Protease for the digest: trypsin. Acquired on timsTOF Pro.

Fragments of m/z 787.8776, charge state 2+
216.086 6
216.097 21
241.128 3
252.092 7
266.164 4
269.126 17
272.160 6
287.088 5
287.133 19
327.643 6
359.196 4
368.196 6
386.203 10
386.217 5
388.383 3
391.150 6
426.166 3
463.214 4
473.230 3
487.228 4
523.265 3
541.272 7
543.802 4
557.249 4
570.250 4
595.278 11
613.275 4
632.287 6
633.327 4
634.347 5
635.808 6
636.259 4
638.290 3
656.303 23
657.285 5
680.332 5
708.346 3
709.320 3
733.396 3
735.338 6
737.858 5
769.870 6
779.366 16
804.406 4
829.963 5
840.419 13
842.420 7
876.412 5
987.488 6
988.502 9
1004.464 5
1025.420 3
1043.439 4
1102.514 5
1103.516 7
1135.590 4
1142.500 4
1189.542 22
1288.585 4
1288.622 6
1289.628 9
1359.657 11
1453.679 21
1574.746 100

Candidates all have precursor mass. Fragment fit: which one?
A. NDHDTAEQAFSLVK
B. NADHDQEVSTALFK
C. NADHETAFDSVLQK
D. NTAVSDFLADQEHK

(D)

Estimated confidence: almost certain
Explained peaks:
216.097  b2
269.126  b3-H2O
272.160  int(TAV)
287.133  b3
368.196  b4-H2O
386.203  b4
473.230  b5
523.265  y4-H2O
541.272  y4
570.250  b6-H2O
595.278  y10²⁺
635.808  y11-H2O²⁺
638.290  y5-H2O
656.303  y5
680.332  y12²⁺
709.320  y6-H2O
735.338  b7
779.366  precursor-NH3²⁺
840.419  y7
987.488  y8
1102.514  y9
1189.542  y10
1288.622  y11
1289.628  y11 isotope
1359.657  y12
1574.746  precursor